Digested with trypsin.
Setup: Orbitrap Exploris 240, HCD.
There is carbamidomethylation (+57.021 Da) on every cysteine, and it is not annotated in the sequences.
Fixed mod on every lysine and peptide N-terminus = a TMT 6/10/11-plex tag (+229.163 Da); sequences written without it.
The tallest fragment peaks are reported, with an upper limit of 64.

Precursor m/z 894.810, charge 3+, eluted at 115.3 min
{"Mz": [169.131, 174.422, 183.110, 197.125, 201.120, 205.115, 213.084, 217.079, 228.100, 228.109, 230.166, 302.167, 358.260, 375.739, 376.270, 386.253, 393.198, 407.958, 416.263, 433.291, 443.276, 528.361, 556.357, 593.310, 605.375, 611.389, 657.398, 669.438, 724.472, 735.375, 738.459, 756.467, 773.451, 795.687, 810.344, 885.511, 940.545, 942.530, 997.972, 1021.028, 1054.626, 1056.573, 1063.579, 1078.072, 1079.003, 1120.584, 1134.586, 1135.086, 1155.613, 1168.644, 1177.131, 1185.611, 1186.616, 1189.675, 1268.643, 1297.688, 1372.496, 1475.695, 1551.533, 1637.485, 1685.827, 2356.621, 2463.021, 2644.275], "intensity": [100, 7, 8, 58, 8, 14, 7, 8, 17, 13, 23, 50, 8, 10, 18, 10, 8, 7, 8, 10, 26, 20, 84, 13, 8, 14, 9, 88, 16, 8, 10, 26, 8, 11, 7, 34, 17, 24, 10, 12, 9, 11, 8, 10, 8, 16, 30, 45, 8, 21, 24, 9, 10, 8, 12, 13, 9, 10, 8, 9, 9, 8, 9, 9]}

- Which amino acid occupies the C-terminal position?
  The residue is serine (S).

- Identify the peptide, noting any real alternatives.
  GVGIISEGNETVEDIAARLNIPVS
Confidence: 0.99
Alternatives: n/a

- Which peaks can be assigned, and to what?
  y2 205.115 | y3 302.167 | y9 940.545 | y11 1168.644 | y12 1297.688 | y21^2 1120.584 | b2 386.253 | b3 443.276 | b4 556.357 | b5 669.438 | b6 756.467 | b7 885.511 | b8 942.530 | b9 1056.573 | b10 1185.611 | b18^2 1021.028 | b20^2 1134.586 | b6-18 738.459 | b11-18 1268.643 | a2 358.260 | a4 528.361 | internal-PV-28 169.131 | internal-IS-18 183.110 | internal-PV 197.125 | internal-IS 201.120 | internal-SE 217.079 | tag ion 230.166 | b20^2 isotope 1135.086 | b10 isotope 1186.616

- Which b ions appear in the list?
  b2, b3, b4, b5, b6, b7, b8, b9, b10, b18 and b20.

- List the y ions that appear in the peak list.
  y2, y3, y9, y11, y12 and y21.